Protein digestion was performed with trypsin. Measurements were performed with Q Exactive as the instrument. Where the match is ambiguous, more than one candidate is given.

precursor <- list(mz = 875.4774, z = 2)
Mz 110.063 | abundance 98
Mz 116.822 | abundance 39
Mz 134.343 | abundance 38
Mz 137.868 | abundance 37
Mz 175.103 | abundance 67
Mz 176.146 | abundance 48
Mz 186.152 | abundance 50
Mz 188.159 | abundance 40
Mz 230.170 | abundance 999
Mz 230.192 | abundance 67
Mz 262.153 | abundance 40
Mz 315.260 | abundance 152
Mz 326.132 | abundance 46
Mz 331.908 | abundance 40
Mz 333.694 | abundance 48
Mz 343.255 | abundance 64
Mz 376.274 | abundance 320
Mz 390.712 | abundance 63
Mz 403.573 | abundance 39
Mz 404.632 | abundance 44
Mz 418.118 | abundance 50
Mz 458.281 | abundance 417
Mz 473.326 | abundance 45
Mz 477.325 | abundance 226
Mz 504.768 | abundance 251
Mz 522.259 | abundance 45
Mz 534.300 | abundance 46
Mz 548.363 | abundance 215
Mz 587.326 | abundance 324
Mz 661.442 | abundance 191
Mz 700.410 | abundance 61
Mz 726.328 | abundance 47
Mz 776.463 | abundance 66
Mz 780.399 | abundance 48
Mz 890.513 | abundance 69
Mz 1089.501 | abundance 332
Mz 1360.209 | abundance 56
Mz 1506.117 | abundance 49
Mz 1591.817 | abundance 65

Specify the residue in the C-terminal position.
Lysine, i.e. K.

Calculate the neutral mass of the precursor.
1748.940 Da, calculated as (m/z − 1.00728) × 2.

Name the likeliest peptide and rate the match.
{"[TMT6plex]-LDELC[Carbamidomethyl]NDIATK[TMT6plex]": "confident"}

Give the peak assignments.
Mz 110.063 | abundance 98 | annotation ?
Mz 116.822 | abundance 39 | annotation ?
Mz 134.343 | abundance 38 | annotation ?
Mz 137.868 | abundance 37 | annotation ?
Mz 175.103 | abundance 67 | annotation ?
Mz 176.146 | abundance 48 | annotation ?
Mz 186.152 | abundance 50 | annotation ?
Mz 188.159 | abundance 40 | annotation ?
Mz 230.170 | abundance 999 | annotation whole tag
Mz 230.192 | abundance 67 | annotation ?
Mz 262.153 | abundance 40 | annotation ?
Mz 315.260 | abundance 152 | annotation a1
Mz 326.132 | abundance 46 | annotation ?
Mz 331.908 | abundance 40 | annotation ?
Mz 333.694 | abundance 48 | annotation ?
Mz 343.255 | abundance 64 | annotation b1
Mz 376.274 | abundance 320 | annotation y1
Mz 390.712 | abundance 63 | annotation ?
Mz 403.573 | abundance 39 | annotation ?
Mz 404.632 | abundance 44 | annotation ?
Mz 418.118 | abundance 50 | annotation ?
Mz 458.281 | abundance 417 | annotation b2
Mz 473.326 | abundance 45 | annotation ?
Mz 477.325 | abundance 226 | annotation y2
Mz 504.768 | abundance 251 | annotation ?
Mz 522.259 | abundance 45 | annotation ?
Mz 534.300 | abundance 46 | annotation ?
Mz 548.363 | abundance 215 | annotation y3
Mz 587.326 | abundance 324 | annotation b3
Mz 661.442 | abundance 191 | annotation y4
Mz 700.410 | abundance 61 | annotation b4
Mz 726.328 | abundance 47 | annotation ?
Mz 776.463 | abundance 66 | annotation y5
Mz 780.399 | abundance 48 | annotation ?
Mz 890.513 | abundance 69 | annotation y6
Mz 1089.501 | abundance 332 | annotation b7
Mz 1360.209 | abundance 56 | annotation ?
Mz 1506.117 | abundance 49 | annotation ?
Mz 1591.817 | abundance 65 | annotation ?

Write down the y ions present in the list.
y1, y2, y3, y4, y5 and y6.

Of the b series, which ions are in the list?
b1, b2, b3, b4 and b7.

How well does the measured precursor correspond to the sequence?
Calculated m/z 875.4765 implies an error of +1.0 ppm.